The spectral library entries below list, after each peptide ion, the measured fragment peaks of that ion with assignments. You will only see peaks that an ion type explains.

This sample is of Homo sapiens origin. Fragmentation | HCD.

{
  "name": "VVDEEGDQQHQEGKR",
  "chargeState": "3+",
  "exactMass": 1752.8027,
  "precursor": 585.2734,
  "ms2": [[882.45, 4, "y7"], [827.88, 17, "y14++"], [778.34, 100, "y13++"], [769.83, 17, "y13-NH3++"], [769.33, 3, "y13-H2O++"], [754.39, 16, "y6"], [720.82, 22, "y12++"], [711.82, 7, "y12-H2O++"], [656.31, 15, "y11++"], [647.30, 10, "y11-H2O++"], [617.33, 9, "y5"], [591.78, 25, "y10++"], [505.76, 8, "y8++"], [497.25, 7, "y8-NH3++"], [496.75, 4, "y8-H2O++"], [489.28, 7, "y4"], [374.12, 2, "int DEE"], [360.23, 9, "y3"], [314.17, 6, "b3"], [245.08, 8, "int DE"], [217.08, 18, "int DE-CO"], [215.10, 2, "int VD"], [199.14, 18, "b2"], [175.12, 14, "y1"], [171.15, 68, "a2"]]
}
ID confidence: 0.99

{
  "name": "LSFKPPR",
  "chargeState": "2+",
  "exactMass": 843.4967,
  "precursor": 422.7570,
  "ms2": [[731.42, 20, "y6"], [713.41, 2, "y6-H2O"], [644.39, 27, "y5"], [497.32, 31, "y4"], [480.30, 1, "y4-NH3"], [413.75, 5, "precursor-H2O++"], [369.23, 100, "y3"], [366.21, 32, "y6++"], [363.20, 2, "int SFK"], [357.21, 2, "y6-H2O++"], [352.20, 9, "y3-NH3"], [351.21, 8, "y3-H2O"], [330.18, 3, "b3-H2O"], [322.70, 8, "y5++"], [276.17, 12, "int FK"], [272.17, 6, "y2"], [255.14, 3, "y2-NH3"], [249.16, 7, "y4++"], [240.65, 3, "y4-NH3++"], [235.11, 2, "int SF"], [207.11, 12, "int SF-CO"], [201.12, 7, "b2"], [195.11, 1, "int PP"], [183.11, 2, "b2-H2O"], [175.12, 19, "y1"], [173.13, 9, "a2"], [158.09, 1, "y1-NH3"], [157.11, 1, "y1-H2O"], [120.08, 20, "imm(F)"]]
}
ID confidence: 0.99

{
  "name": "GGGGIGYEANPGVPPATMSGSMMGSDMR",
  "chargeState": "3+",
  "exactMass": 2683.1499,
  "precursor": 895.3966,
  "ms2": [[1458.58, 4, "y14"], [1361.56, 4, "y13"], [1290.50, 13, "y12"], [1189.46, 12, "y11"], [1129.53, 26, "b13"], [1112.51, 17, "b13-NH3"], [1111.52, 10, "b13-H2O"], [1058.41, 30, "y10"], [1030.47, 4, "b12"], [971.37, 20, "y9"], [858.39, 3, "b10-H2O"], [827.33, 6, "y7"], [778.32, 79, "y15++"], [769.32, 12, "y15-H2O++"], [729.80, 4, "y14++"], [696.28, 20, "y6"], [565.25, 24, "y5"], [498.24, 5, "int PPATM"], [421.19, 3, "y3"], [399.20, 3, "b6"], [368.20, 3, "int NPGV"], [367.20, 14, "int PPAT"], [306.16, 100, "y2"], [289.13, 4, "y2-NH3"], [270.15, 4, "int PAT"], [266.15, 13, "int PPA"], [252.14, 4, "int PAT-H2O"], [229.10, 3, "b4"], [197.13, 3, "int VP"], [195.11, 4, "int PP"], [175.12, 10, "y1"], [169.10, 4, "int PA"], [141.10, 5, "int PA-CO"], [136.08, 3, "imm(Y)"]]
}
ID confidence: 0.99